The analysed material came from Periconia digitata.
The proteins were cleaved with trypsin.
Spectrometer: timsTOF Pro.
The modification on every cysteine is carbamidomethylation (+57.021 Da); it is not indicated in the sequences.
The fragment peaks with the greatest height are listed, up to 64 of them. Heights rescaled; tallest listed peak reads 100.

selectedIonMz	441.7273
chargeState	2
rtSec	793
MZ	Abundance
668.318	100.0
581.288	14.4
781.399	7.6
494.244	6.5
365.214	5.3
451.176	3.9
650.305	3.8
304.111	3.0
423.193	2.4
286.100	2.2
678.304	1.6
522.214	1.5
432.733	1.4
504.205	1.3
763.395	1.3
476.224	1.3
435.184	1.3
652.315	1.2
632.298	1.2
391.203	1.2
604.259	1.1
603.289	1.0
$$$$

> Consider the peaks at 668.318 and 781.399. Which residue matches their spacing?
That is a gap of 113.081, so it matches leucine or isoleucine (L/I) (residue mass 113.084).

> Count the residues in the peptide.
8 amino acid residues.

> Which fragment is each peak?
  286.100 internal-SSE-H2O
  304.111 internal-SSE
  365.214 y3
  391.203 y7++
  435.184 internal-SEFA
  451.176 internal-SSEF
  581.288 y5
  650.305 y6-H2O
  668.318 y6
  763.395 y7-H2O
  781.399 y7

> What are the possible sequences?
* TLSSEFAK (prob. 0.99)